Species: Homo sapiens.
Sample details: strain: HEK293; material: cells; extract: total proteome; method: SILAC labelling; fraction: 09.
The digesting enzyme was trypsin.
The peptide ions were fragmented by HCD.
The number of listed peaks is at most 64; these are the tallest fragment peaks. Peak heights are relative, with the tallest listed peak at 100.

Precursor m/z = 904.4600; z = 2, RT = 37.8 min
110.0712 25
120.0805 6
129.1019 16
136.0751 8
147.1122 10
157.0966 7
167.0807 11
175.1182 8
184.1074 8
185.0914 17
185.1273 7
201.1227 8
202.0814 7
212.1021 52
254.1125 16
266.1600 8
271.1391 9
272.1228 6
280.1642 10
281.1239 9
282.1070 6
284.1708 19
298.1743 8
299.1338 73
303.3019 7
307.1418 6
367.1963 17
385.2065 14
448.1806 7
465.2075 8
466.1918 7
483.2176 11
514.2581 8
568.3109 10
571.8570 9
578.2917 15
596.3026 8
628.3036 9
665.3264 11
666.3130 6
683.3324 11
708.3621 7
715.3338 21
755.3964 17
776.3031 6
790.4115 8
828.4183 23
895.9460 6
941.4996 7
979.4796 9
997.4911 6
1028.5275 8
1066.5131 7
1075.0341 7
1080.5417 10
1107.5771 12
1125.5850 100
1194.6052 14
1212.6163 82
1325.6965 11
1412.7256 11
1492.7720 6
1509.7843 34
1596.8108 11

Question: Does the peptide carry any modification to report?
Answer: None to report.

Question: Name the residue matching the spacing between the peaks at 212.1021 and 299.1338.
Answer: It works out to 87.0317, which fits serine (S) (residue mass 87.0320).

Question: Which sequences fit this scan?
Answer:
  PNSPSISPSILSNTEHK (99%)

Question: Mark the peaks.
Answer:
m/z 110.07: immonium H
m/z 129.10: y1-H2O
m/z 147.11: y1
m/z 157.10: SP-CO internal
m/z 167.08: SP-H2O internal
m/z 184.11: a2
m/z 185.09: SP internal
m/z 201.12: SI internal
m/z 202.08: NS internal
m/z 212.10: b2
m/z 254.11: SPS-H2O internal
m/z 266.16: y2-H2O
m/z 271.14: a3
m/z 272.12: SPS internal
m/z 280.16: PSI-H2O internal
m/z 281.12: b3-H2O
m/z 282.11: b3-NH3
m/z 284.17: y2
m/z 298.17: PSI internal
m/z 299.13: b3
m/z 385.21: SPSI internal
m/z 465.21: b5-H2O
m/z 466.19: b5-NH3
m/z 483.22: b5
m/z 514.26: y4
m/z 578.29: b6-H2O
m/z 596.30: b6
m/z 628.30: y5
m/z 665.33: b7-H2O
m/z 666.31: b7-NH3
m/z 683.33: b7
m/z 715.33: y6
m/z 755.40: y14++
m/z 828.42: y7
m/z 895.95: precursor-NH3++
m/z 941.50: y8
m/z 1028.53: y9
m/z 1107.58: y10-H2O
m/z 1125.59: y10
m/z 1194.61: y11-H2O
m/z 1212.62: y11
m/z 1325.70: y12
m/z 1412.73: y13
m/z 1509.78: y14
m/z 1596.81: y15

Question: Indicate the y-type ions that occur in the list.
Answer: y1, y2, y4, y5, y6, y7, y8, y9, y10, y11, y12, y13, y14 and y15.

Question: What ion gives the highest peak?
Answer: The identity of the m/z 1125.5850 peak is y10: the last 10 residues (PSILSNTEHK), charge 1+.

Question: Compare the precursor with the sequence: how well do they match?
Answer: We calculate m/z 904.4629, so the error is -3.2 ppm.

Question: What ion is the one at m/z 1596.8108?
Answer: m/z 1596.8108 corresponds to y15, i.e. the last 15 residues (SPSISPSILSNTEHK), charge 1+.